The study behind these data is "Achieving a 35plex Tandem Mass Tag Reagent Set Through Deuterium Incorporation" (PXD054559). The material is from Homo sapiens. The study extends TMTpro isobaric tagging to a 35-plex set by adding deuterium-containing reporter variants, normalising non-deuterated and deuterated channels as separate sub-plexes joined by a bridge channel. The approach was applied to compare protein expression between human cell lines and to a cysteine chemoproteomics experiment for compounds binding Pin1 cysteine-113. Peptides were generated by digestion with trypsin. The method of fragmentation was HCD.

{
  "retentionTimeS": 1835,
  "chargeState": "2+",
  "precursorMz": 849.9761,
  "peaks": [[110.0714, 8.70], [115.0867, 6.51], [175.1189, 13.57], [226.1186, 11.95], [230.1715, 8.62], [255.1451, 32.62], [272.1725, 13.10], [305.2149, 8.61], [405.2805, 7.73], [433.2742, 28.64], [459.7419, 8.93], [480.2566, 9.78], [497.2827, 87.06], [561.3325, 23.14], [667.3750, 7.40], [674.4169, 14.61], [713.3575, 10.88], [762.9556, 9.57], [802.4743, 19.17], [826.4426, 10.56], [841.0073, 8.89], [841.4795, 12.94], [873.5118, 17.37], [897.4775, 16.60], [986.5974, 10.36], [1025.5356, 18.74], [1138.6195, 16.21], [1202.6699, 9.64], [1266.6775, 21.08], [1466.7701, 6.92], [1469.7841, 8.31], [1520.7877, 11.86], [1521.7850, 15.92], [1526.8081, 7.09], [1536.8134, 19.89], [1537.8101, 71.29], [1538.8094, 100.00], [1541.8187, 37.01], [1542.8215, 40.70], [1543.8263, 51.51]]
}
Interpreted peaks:
m/z 175.1189: y1
m/z 272.1725: y2
m/z 497.2827: y4
m/z 713.3575: y6
m/z 826.4426: y7
m/z 897.4775: y8
m/z 1025.5356: y9
m/z 1138.6195: y10
m/z 1266.6775: y11
m/z 433.2742: b1
m/z 561.3325: b2
m/z 674.4169: b3
m/z 802.4743: b4
m/z 873.5118: b5
m/z 986.5974: b6
m/z 1202.6699: b8
m/z 255.1451: y2-NH3
m/z 480.2566: y4-NH3
m/z 405.2805: a1
m/z 226.1186: int. PQ
m/z 305.2149: cleaved tag
Shortlist:
1. (+304.21)-QQLQALSEPQPR (0.99)
Elemental formula: C67[13C]7H124N20[15N]2O23 | Theoretical neutral mass: 1697.9385 Da | Precursor mass error: -0.5 ppm | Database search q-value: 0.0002 | Source protein: Golgi membrane protein 1 (GOLM1, Q8NBJ4) | Location: 198-209